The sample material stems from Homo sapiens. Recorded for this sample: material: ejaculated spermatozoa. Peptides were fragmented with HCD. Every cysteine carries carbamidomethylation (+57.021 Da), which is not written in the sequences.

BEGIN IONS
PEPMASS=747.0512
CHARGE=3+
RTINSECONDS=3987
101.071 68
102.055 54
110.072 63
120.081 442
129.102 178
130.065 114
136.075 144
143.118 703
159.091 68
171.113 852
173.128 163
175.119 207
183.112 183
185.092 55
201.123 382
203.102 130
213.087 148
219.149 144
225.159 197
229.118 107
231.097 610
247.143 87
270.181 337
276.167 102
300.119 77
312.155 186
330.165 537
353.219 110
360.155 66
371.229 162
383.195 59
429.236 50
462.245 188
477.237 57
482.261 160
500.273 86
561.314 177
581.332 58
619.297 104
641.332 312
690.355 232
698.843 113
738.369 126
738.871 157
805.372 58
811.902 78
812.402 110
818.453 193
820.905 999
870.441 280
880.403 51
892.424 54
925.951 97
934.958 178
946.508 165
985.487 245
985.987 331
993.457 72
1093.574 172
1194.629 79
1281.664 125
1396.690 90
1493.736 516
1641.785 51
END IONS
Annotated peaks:
175.119  y1 +R
276.167  y2 +T
462.245  y3 +W
561.314  y4 +V
690.355  y5 +E
818.453  y6 +K
946.508  y7 +Q
1093.574  y8 +F
1194.629  y9 +T
1281.664  y10 +S
641.332  y10^2
1396.690  y11 +D
698.843  y11^2
1493.736  y12 +P
820.905  y13^2 +F
870.441  y14^2 +V
934.958  y15^2 +E
985.487  y16^2 +T
171.113  b2 +GL
270.181  b3 +V
371.229  b4 +T
500.273  b5 +E
738.369  y12-H2O^2
811.902  y13-H2O^2
812.402  y13-NH3^2
925.951  y15-H2O^2
353.219  b4-H2O
482.261  b5-H2O
581.332  b6-H2O
143.118  a2
173.128  int. VT-CO
183.112  int. VT-H2O
185.092  int. PD-CO
201.123  int. VT
203.102  int. TE-CO
213.087  int. PD
219.149  int. VF-CO
229.118  int. EV
231.097  int. TE
247.143  int. VF
300.119  int. PDS
312.155  int. VTE-H2O
330.165  int. VTE
360.155  int. FPD
429.236  int. VTEV
477.237  int. TEVF
101.071  immonium Q
102.055  immonium E
120.081  immonium F
159.091  immonium W
738.871  y12-H2O^2 M+1
985.987  y16^2 M+1
Peptide matches:
1. GLVTEVFPDSTFQKEVWTR [very strong, 99%]
Modified residues: none | Elemental formula: C103H155N25O31 | Intensity explained: 91% | Cleavages seen: 17 of 18 | Source protein: Enoyl-CoA delta isomerase 2 (ECI2, O75521) | Species: Homo sapiens | Neutral mass: 2238.132 Da | Order not fixed by the main ion series: G1-L2